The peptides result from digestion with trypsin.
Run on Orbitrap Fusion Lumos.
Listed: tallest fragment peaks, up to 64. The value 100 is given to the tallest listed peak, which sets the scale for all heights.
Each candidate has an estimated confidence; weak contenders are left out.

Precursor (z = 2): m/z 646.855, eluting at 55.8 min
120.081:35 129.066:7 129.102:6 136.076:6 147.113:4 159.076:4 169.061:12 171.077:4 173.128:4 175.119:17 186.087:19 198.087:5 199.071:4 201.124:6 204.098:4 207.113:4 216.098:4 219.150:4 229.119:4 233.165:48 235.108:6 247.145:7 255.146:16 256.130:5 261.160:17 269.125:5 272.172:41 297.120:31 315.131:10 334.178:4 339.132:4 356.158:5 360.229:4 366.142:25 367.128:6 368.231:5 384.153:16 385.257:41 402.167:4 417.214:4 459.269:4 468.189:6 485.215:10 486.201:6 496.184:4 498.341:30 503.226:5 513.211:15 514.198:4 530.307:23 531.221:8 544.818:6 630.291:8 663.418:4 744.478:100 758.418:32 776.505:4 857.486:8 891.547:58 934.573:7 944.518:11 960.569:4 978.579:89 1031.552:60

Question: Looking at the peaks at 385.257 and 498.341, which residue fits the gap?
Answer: A gap of 113.084 fits leucine or isoleucine (L/I), residue mass 113.084.

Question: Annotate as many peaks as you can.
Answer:
175.12 → y1
272.17 → y2
385.26 → y3
498.34 → y4
744.48 → y6
891.55 → y7
978.58 → y8
315.13 → b3
402.17 → b4
255.15 → y2-NH3
368.23 → y3-NH3
960.57 → y8-H2O
544.82 → y9-H2O++
169.06 → b2-H2O
297.12 → b3-H2O
384.15 → b4-H2O
531.22 → b5-H2O
630.29 → b6-H2O
159.08 → a2
186.09 → int. GQ
198.09 → int. QS-H2O
207.11 → int. SF-CO
216.10 → int. QS
219.15 → int. FV-CO
233.17 → int. FI-CO
235.11 → int. SF
247.15 → int. FV
261.16 → int. FI
334.18 → int. SFV
360.23 → int. VFI
120.08 → imm. F

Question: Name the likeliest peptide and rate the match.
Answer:
1. EGQSFVFILPR - 0.99

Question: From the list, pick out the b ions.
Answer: b3 and b4.

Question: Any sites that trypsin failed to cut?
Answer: None.

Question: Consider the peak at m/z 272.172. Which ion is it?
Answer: m/z 272.172 corresponds to y2, i.e. the last 2 residues (PR), charge 1+.

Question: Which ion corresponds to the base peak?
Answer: Ion: y6. m/z: 744.478. Corresponds to the last 6 residues (VFILPR), charge 1+.